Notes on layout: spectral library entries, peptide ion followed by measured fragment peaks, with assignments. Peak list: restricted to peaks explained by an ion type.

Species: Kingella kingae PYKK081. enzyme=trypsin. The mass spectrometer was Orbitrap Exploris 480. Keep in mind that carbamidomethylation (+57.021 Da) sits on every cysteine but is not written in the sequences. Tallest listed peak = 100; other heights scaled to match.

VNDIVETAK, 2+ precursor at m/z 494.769
<pre>
129.103; 22 = y1-H2O
130.086; 13 = y1-NH3
147.113; 24 = y1
186.125; 14 = a2
197.093; 26 = b2-NH3
201.124; 16 = y2-NH3
214.120; 35 = b2
218.150; 17 = y2
230.078; 19 = internal ND
319.198; 32 = y3
329.147; 33 = b3
343.162; 13 = internal NDI
448.240; 36 = y4
529.300; 9 = y5-H2O
547.308; 100 = y5
660.395; 29 = y6
775.421; 78 = y7
872.442; 12 = y8-NH3
889.473; 78 = y8
</pre>
Confidence: confident, 99%

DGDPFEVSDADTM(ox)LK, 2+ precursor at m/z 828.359
<pre>
120.082; 8 = Imm-F
129.102; 19 = y1-H2O
130.086; 8 = y1-NH3
147.113; 11 = y1
159.113; 6 = internal VS-CO
173.056; 12 = b2
185.093; 5 = internal DP-CO
187.108; 5 = internal VS
213.087; 9 = internal DP
217.134; 67 = internal PF-CO
245.128; 47 = internal PF
260.198; 7 = y2
277.119; 11 = internal FE
288.084; 17 = b3
360.155; 7 = internal DPF
374.172; 71 = internal PFE
385.135; 16 = b4
407.235; 8 = y3
473.241; 18 = internal PFEV
489.198; 12 = internal DPFE
508.282; 23 = y4
532.206; 11 = b5
623.310; 11 = y5
652.822; 9 = y12-CH4SO++
661.247; 41 = b6
684.825; 11 = y12++
694.345; 18 = y6
745.379; 9 = y7-CH4SO
760.316; 10 = b7
809.368; 21 = y7
832.407; 62 = y8-CH4SO
896.404; 100 = y8
995.472; 75 = y9
1060.520; 34 = y10-CH4SO
1106.512; 10 = y10-H2O
1124.514; 52 = y10
1271.576; 29 = y11
1368.643; 11 = y12
</pre>
Confidence: confident, 99%